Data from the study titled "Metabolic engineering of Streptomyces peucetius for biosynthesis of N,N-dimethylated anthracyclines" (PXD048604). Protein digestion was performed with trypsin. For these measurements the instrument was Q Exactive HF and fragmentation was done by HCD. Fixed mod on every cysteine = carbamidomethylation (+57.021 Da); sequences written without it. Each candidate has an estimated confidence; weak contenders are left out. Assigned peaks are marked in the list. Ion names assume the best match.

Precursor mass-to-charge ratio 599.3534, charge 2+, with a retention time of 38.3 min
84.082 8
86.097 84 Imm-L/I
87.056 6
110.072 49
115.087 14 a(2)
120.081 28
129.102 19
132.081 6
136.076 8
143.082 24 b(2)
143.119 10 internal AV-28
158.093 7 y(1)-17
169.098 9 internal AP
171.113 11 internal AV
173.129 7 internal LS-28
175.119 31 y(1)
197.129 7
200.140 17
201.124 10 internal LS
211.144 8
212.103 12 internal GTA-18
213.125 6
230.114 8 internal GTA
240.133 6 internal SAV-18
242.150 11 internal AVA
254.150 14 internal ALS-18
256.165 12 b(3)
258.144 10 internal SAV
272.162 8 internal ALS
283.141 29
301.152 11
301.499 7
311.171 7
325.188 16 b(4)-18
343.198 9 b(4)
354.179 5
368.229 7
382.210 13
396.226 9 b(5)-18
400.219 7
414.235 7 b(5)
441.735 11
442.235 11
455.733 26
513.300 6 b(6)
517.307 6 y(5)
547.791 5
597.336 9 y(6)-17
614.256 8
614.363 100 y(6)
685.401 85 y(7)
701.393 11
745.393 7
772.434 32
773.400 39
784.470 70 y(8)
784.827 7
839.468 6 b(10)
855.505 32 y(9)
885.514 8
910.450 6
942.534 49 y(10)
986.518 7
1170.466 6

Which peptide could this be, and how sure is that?
AALSAVAPGTALR
ID confidence: very strong, 99%
Alternative assignments: none found
Likely also present: AGRPYVEHIAAVAEGVR, charge 3, m/z 598.99; its peaks: y(7) 701.393, y(8) 772.434, y(9) 885.514, b(8) 910.450